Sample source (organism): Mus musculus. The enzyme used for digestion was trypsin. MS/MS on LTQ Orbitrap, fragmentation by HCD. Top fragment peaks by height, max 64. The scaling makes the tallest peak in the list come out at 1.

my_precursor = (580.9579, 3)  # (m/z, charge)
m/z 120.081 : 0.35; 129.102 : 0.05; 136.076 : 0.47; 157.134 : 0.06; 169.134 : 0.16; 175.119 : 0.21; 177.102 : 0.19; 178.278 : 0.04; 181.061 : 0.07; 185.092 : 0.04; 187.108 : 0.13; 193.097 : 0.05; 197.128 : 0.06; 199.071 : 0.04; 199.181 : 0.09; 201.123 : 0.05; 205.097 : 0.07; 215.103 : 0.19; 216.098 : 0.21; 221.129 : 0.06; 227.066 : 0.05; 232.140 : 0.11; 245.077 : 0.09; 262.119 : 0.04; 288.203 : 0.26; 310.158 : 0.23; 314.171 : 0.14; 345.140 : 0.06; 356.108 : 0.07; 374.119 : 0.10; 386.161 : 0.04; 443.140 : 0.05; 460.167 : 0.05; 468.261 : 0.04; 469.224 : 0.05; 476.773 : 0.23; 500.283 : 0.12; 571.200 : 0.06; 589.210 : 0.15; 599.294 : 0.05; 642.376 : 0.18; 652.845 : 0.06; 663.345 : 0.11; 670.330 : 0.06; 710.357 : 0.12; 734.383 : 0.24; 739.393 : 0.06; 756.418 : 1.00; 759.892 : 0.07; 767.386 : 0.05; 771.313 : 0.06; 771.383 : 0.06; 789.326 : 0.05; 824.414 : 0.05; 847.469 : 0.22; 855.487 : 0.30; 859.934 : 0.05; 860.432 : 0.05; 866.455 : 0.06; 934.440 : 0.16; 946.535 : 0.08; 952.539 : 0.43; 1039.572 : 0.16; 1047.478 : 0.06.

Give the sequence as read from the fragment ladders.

Precursor neutral mass is 1739.852 Da (m/z 580.9579, charge state 3+).

Start at 19.018 (water plus a proton) and follow the y series from the C-terminus:
y1 175.119: +156.101 = R
y2 288.203: +113.084 = L/I
y3 642.376: +354.173 = K(+226.08)
y4 756.418: +114.042 = N
y5 855.487: +99.069 = V
y6 952.539: +97.052 = P
y7 1039.572: +87.033 = S
From the last y ion up to MH+: 701.29 = a gap of unknown composition

In the b series, reading runs from the N-terminus and begins at a proton (1.007):
b2 216.098: +215.091 = a gap that could be N + T, or Q + S
b3 345.140: +129.042 = E
b4 460.167: +115.027 = D
b5 589.210: +129.043 = E
b7 789.326: +200.116 = a gap that could be L/I + S, or T + V

Between the cleavages of b 589.210 and y 1039.572, by the precursor mass: 113.08 = L/I

These steps get as far as <215.091>EDELSPVNK[+226.0776]LR, leaving the gaps open. I and L are not distinguished.

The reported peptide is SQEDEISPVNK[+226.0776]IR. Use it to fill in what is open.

The gap of 215.091 is SQ, calculated 215.091.
The peptide's calculated mass is 1739.851 Da.

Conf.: fairly high, 90%
Ions assigned: 756.418 y4; 952.539 y6; 855.487 y5; 288.203 y2; 476.773 y6++; 216.098 b2; 175.119 y1; 642.376 y3; 169.134 internal PV-CO; 1039.572 y7; 589.210 b5; 374.119 internal EDE; 245.077 internal ED; 356.108 internal EDE-H2O; 197.128 internal PV; 739.393 y4-NH3; 571.200 b5-H2O; 345.140 b3; 771.313 b7-H2O; 460.167 b4; 469.224 internal NK[+226.0776]; 789.326 b7; 227.066 internal ED-H2O; 443.140 b4-NH3; 201.123 internal IS; 199.071 b2-NH3; 468.261 y6-NH3++; 185.092 internal SP